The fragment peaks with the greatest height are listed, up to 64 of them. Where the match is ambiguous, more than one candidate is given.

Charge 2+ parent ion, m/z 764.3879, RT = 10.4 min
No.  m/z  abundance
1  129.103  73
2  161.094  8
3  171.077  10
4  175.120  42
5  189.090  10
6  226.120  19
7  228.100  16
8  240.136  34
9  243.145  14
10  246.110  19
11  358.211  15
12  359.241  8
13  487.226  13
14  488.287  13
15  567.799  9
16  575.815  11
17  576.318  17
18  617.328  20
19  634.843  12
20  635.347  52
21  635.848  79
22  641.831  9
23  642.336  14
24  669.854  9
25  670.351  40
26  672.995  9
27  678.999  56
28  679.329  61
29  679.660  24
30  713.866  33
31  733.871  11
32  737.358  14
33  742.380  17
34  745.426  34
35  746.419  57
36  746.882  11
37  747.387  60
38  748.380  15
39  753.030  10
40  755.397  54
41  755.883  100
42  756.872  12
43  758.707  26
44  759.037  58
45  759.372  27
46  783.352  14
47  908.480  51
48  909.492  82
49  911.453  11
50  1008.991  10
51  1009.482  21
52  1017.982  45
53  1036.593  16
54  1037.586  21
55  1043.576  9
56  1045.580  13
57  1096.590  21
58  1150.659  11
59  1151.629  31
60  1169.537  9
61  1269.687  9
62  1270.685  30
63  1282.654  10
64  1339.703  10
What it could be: {"TSGMN(deam)KYKEEIAR": 0.90}
Calculated monoisotopic mass: 1526.7399 Da; Precursor error: +14.0 ppm; Source protein: Malate dehydrogenase (Oxaloacetate-decarboxylating) (DEACI_2825, A0A8S0XCG2); Taxon: Acididesulfobacillus acetoxydans; Residues whose order the peaks leave open: I11-A12
Matched peaks:
161.094: a2
171.077: b2-H2O
175.120: y1
189.090: b2
228.100: b3-H2O
246.110: b3
359.241: y3
488.287: y4
567.799: y9-NH3^2+
576.318: y9^2+
617.328: y5
641.831: y10^2+
642.336: y10^2+ M+1
670.351: y11^2+
713.866: y12^2+
745.426: y6
908.480: y7
1036.593: y8
1151.629: y9
1169.537: b10
1282.654: y10

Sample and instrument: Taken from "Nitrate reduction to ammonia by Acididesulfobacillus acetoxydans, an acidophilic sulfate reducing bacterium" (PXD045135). Organism(s): Acididesulfobacillus acetoxydans. Experimental condition: strain: DSM 29876; material: cells; medium: anoxic basal medium with glycerol and yeast extract; time: mid-exponential phase; treatment: sulfate as electron acceptor (20 mM sulfate). Proteins were cut into peptides with trypsin. Tandem mass spectra were obtained on Orbitrap Exploris 480 by means of HCD fragmentation.